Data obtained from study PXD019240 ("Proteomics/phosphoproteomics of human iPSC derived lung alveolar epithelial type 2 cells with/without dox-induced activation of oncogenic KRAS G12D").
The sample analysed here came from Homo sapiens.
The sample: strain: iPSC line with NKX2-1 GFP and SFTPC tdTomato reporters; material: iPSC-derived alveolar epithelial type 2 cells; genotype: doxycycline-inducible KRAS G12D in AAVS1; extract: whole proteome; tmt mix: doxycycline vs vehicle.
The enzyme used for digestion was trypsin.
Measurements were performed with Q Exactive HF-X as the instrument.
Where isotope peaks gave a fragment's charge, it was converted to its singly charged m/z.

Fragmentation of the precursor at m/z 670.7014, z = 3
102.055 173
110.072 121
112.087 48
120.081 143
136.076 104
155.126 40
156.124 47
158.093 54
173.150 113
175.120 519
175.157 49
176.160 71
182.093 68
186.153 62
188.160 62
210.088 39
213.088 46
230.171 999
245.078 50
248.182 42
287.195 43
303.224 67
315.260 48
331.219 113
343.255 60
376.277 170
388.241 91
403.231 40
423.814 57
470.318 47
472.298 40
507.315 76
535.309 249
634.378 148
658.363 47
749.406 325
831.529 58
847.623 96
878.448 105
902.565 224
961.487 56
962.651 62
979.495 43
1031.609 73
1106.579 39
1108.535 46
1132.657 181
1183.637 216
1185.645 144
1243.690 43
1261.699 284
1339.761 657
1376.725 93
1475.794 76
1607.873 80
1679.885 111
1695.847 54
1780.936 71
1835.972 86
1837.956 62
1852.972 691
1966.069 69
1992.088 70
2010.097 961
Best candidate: [TMT6plex]-TGFVDETEAAK[TMT6plex]VER 99%
PTMs: a TMT 6/10/11-plex tag on the N-terminus and a TMT 6/10/11-plex tag on K11 | Formula: C82[13C]8H146N20[15N]2O29 | Calculated mass: 2009.0835 Da | Precursor error: -0.6 ppm | Matched intensity: 60% | Bonds covered: 11 of 13 | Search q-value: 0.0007 | Species: Homo sapiens | Measured neutral mass: 2009.082 Da
Fragment annotation:
E immonium: 102.055
R-NH3 immonium: 112.087
F immonium: 120.081
y1-NH3: 158.093
y1: 175.120
tag ion: 230.171
a1: 303.224
b1: 331.219
b2: 388.241
y3: 403.231
a3: 507.315
b3: 535.309
b4: 634.378
b5: 749.406
y5: 831.529
b6: 878.448
y6: 902.565
b7-H2O: 961.487
b7: 979.495
y7: 1031.609
b8: 1108.535
y8: 1132.657
y9-H2O: 1243.690
y9: 1261.699
y10: 1376.725
y11: 1475.794
b11: 1607.873
y13: 1679.885
b13: 1835.972
prec: 2010.097